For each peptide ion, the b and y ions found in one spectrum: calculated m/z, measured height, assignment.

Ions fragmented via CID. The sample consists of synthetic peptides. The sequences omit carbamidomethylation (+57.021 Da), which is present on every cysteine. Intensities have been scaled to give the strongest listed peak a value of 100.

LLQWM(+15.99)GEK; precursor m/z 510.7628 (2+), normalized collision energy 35
'147.113','1'[y1]  '227.175','24'[b2]  '276.155','1'[y2]  '333.177','9'[y3]  '355.234','13'[b3]  '397.679','39'[y6++]  '454.221','14'[y7++]  '480.212','8'[y4]
'541.313','2'[b4]  '666.292','52'[y5]  '688.349','4'[b5]  '745.370','1'[b6]  '794.350','100'[y6]  '874.413','6'[b7]  '907.434','5'[y7]

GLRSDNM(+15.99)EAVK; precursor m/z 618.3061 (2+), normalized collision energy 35
'246.181','25'[y2]  '265.140','1'[b5++]  '297.152','1'[y5++]  '317.218','17'[y3]  '327.214','12'[b3]  '354.173','3'[y6++]  '395.679','6'[b7++]  '411.687','1'[y7++]
'414.246','9'[b4]  '446.261','8'[y4]  '455.203','6'[y8++]  '460.201','8'[b8++]  '495.719','59'[b9++]  '529.273','83'[b5]  '533.253','13'[y9++]  '545.253','38'[b10++]
'593.296','18'[y5]  '643.316','25'[b6]  '707.339','55'[y6]  '790.351','4'[b7]  '822.366','4'[y7]  '909.398','20'[y8]  '919.394','30'[b8]  '990.431','80'[b9]
'1065.499','1'[y9]  '1089.499','100'[b10]

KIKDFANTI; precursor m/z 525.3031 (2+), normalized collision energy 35
'233.150','52'[y2]  '242.186','17'[b2]  '243.158','13'[b4++]  '347.193','10'[y3]  '352.211','1'[b6++]  '370.281','17'[b3]  '404.714','1'[y7++]  '409.232','9'[b7++]
'418.230','6'[y4]  '459.756','100'[b8++]  '461.256','4'[y8++]  '485.308','52'[b4]  '565.298','26'[y5]  '632.377','19'[b5]  '680.325','6'[y6]  '703.414','53'[b6]
'808.420','46'[y7]  '817.457','88'[b7]  '918.504','18'[b8]  '921.504','48'[y8]